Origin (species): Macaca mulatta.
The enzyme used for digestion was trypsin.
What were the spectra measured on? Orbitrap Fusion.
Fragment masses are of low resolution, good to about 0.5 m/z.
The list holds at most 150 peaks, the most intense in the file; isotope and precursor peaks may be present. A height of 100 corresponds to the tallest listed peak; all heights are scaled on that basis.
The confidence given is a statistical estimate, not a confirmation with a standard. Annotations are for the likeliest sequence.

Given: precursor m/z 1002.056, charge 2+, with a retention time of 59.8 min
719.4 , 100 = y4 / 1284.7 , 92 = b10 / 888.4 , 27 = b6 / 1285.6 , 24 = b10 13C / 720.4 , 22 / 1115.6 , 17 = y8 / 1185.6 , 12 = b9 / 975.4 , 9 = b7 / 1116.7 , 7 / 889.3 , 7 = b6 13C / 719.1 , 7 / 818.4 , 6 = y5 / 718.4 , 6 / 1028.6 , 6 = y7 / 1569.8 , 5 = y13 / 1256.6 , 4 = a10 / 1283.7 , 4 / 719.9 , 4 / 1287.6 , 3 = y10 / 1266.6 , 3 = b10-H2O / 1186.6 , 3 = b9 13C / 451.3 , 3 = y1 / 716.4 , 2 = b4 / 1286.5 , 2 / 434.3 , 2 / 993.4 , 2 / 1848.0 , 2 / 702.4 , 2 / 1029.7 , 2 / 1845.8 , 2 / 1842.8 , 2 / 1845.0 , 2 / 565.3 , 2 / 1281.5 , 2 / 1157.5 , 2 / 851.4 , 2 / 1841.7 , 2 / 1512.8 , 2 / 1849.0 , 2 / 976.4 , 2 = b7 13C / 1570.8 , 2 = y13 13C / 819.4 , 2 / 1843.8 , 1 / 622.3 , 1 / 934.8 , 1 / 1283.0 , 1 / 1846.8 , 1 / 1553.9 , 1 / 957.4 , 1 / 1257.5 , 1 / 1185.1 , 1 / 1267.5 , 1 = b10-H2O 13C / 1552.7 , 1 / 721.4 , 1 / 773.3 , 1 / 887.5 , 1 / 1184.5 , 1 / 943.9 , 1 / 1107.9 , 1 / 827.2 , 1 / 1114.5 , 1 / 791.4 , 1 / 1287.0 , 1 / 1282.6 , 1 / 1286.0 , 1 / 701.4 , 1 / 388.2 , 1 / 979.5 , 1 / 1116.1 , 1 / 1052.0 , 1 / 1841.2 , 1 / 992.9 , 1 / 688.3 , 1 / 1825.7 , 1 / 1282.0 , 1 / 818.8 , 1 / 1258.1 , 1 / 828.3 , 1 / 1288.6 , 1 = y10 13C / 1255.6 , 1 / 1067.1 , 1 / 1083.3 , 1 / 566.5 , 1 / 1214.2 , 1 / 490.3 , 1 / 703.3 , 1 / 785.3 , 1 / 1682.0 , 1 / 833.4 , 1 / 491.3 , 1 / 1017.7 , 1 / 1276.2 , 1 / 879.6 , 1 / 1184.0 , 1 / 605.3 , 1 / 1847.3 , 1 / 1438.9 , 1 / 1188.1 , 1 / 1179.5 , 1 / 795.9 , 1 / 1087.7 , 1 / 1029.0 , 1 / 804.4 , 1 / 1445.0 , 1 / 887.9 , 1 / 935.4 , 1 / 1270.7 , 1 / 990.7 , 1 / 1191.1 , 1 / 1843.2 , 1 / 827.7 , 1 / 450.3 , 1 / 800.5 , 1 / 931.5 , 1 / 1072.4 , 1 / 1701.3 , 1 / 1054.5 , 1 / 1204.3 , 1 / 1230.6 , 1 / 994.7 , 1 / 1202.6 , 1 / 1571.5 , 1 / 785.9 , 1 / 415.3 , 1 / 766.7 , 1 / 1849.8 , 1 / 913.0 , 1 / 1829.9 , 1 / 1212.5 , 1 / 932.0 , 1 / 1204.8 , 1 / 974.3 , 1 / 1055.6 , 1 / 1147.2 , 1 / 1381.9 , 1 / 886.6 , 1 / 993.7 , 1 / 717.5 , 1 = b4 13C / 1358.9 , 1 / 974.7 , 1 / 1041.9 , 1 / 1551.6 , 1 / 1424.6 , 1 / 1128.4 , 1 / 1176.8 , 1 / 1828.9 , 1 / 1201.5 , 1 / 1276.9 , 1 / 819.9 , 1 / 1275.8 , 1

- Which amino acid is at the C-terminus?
  The residue is lysine (K).

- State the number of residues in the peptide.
  Length: 14 residues.

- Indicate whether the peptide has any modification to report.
  Yes. Modification entry: a TMTpro tag on the N-terminus and a TMTpro tag on K14.

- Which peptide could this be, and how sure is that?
  1. [TMTpro]-EGPQGDSPLVPGNK[TMTpro] - secure, 99%

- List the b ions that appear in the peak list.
  b4, b6, b7, b9 and b10.